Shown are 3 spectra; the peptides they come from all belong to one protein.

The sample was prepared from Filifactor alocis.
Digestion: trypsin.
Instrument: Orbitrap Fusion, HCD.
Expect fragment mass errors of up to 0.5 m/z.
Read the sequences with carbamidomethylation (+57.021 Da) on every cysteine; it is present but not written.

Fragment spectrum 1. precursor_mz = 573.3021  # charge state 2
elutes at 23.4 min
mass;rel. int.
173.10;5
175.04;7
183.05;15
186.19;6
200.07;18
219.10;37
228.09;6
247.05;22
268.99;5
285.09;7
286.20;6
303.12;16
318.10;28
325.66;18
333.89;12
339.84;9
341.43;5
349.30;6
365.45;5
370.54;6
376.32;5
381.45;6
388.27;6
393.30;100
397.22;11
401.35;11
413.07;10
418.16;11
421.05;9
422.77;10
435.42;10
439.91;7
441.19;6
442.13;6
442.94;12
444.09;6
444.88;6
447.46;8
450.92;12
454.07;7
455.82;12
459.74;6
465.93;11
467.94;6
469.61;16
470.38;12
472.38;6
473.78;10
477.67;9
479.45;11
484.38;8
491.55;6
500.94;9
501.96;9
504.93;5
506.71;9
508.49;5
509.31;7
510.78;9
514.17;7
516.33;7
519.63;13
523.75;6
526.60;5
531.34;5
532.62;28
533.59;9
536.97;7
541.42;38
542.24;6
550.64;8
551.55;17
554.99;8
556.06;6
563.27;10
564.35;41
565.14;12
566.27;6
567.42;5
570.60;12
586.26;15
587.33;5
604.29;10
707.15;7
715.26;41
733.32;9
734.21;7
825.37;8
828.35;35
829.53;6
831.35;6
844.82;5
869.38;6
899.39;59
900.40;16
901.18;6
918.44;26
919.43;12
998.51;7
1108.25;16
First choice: M[+15.9949]VAIEDRPAK
Confidence: 0.99
Lower-ranked matches: -
Peak annotations: 200.07 is y2-H2O | 219.10 is a2 | 247.05 is b2 | 318.10 is b3 | 413.07 is b4-H2O | 564.35 is p-H2O++ | 586.26 is y5 | 587.33 is y5 isotope | 715.26 is y6 | 828.35 is y7 | 829.53 is y7 isotope | 831.35 is b7 | 899.39 is y8 | 900.40 is y8 isotope | 998.51 is y9

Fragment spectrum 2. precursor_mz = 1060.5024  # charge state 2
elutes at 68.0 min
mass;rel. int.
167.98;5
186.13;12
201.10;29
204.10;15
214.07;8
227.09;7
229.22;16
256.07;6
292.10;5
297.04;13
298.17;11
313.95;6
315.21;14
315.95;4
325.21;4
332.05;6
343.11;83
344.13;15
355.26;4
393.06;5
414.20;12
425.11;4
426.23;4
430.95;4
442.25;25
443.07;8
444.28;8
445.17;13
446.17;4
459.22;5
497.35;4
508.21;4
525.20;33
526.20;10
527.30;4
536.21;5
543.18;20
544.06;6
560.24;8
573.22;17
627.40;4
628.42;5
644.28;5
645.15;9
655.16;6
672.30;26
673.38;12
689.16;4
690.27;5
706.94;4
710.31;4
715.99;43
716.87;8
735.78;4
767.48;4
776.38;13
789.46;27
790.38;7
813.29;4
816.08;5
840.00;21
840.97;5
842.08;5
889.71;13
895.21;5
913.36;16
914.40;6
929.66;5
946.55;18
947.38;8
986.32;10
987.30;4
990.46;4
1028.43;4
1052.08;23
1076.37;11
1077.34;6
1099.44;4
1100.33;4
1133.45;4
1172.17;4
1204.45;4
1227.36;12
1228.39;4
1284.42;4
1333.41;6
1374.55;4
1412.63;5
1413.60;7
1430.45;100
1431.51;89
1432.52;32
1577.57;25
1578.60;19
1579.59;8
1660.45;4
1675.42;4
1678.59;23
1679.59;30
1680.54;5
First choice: DINVTFPEQYHSEDLQGK
Confidence: 0.99
Lower-ranked matches: -
Peak annotations: 186.13 is y2-H2O | 201.10 is a2 | 204.10 is y2 | 229.22 is b2 | 315.21 is a3 or y3-NH3 | 325.21 is b3-H2O | 332.05 is y3 | 343.11 is b3 | 414.20 is a4 | 425.11 is b4-NH3 | 442.25 is b4 | 443.07 is b4 isotope | 445.17 is y4 | 446.17 is y4 isotope | 525.20 is b5-H2O | 543.18 is b5 | 544.06 is b5 isotope | 560.24 is y5 | 672.30 is b6-H2O or y6-NH3 | 689.16 is y6 | 690.27 is b6 | 715.99 is y12++ | 776.38 is y7 | 789.46 is y13++ | 840.00 is y14++ | 889.71 is y15++ | 913.36 is y8 | 914.40 is y8 isotope | 946.55 is y16++ | 1076.37 is y9 | 1077.34 is y9 isotope | 1204.45 is y10 | 1333.41 is y11 | 1412.63 is y12-H2O | 1430.45 is y12 | 1577.57 is y13 | 1578.60 is y13 isotope | 1678.59 is y14

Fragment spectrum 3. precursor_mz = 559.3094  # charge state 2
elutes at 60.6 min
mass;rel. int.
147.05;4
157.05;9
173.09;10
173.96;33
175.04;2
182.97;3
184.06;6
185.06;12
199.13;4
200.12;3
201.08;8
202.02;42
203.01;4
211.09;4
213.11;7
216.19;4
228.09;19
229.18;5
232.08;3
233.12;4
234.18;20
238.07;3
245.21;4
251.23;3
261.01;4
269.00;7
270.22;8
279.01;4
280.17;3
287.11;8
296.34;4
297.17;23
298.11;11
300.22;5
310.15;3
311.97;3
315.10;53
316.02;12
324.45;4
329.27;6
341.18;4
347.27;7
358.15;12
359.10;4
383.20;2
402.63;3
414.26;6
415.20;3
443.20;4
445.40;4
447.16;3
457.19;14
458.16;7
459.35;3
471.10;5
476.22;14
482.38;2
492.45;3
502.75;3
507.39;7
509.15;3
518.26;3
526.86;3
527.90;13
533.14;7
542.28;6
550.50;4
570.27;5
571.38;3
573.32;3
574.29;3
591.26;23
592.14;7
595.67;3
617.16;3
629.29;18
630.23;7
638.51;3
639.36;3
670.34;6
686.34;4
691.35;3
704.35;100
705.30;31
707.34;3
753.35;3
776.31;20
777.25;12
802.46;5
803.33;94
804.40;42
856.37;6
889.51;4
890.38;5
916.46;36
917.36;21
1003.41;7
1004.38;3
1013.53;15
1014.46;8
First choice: NSLVLDEISK
Confidence: 0.99
Lower-ranked matches: -
Peak annotations: 147.05 is y1 | 173.96 is a2 | 184.06 is b2-H2O | 185.06 is b2-NH3 | 202.02 is b2 | 234.18 is y2 | 287.11 is a3 | 297.17 is b3-H2O | 315.10 is b3 | 347.27 is y3 | 414.26 is b4 | 415.20 is b4 isotope | 476.22 is y4 | 573.32 is y5-H2O | 591.26 is y5 | 592.14 is y5 isotope | 686.34 is y6-H2O | 704.35 is y6 | 705.30 is y6 isotope | 753.35 is b7-H2O | 803.33 is y7 | 804.40 is y7 isotope | 916.46 is y8 | 917.36 is y8 isotope

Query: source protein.
Trigger factor (tig, D6GU56).

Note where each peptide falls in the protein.
MVAIEDRPAK (152-161), DINVTFPEQYHSEDLQGK (214-231), NSLVLDEISK (358-367).

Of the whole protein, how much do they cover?
38 of the 426 residues, or 9%.